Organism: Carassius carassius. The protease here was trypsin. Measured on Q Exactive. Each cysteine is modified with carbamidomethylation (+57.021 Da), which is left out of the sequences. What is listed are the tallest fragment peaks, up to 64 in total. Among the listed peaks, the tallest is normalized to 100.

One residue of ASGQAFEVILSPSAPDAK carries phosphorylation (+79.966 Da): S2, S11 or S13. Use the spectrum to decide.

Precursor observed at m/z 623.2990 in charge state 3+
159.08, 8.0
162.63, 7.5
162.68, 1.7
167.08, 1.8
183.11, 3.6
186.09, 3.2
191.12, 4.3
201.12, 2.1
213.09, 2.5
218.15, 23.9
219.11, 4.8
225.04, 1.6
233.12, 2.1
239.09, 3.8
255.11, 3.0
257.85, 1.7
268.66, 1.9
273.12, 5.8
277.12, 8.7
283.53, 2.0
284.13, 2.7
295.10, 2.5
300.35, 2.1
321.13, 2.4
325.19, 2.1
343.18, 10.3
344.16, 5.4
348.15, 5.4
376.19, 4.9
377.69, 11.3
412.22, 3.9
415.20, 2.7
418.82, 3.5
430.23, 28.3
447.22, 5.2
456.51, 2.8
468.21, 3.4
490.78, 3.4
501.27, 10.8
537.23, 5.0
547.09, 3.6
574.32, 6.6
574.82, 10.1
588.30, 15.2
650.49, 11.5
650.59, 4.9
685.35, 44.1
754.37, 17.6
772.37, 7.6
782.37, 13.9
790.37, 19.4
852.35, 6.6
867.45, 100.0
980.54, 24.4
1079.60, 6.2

The modification resides on S11; written in full, ASGQAFEVILS(ph)PSAPDAK. For y7^2 at 343.18, y6 at 588.30 and y7 at 685.35, S11 gives a match and placement on S13 gives none. b2 at 159.08, b8 at 790.37 and y8 at 852.35 can be matched with the modification on S11, but not with it on S2.

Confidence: near certain, 99%
Assignments:
159.08,b2
186.09,int. GQ
191.12,int. AF-CO
201.12,y2-NH3
213.09,int. PD
218.15,y2
219.11,int. AF
255.11,int. SGQ-H2O
273.12,int. SGQ
277.12,int. FE
284.13,int. APD
343.18,y7^2
344.16,b4
348.15,int. AFE
376.19,int. FEV
377.69,y8-H3PO4^2
412.22,y4-H2O
415.20,b5
430.23,y4
447.22,int. AFEV
468.21,int. PSAPD
490.78,y10-H3PO4^2
501.27,y5
588.30,y6
685.35,y7
754.37,y8-H3PO4
772.37,b8-H2O
790.37,b8
852.35,y8
867.45,y9-H3PO4
980.54,y10-H3PO4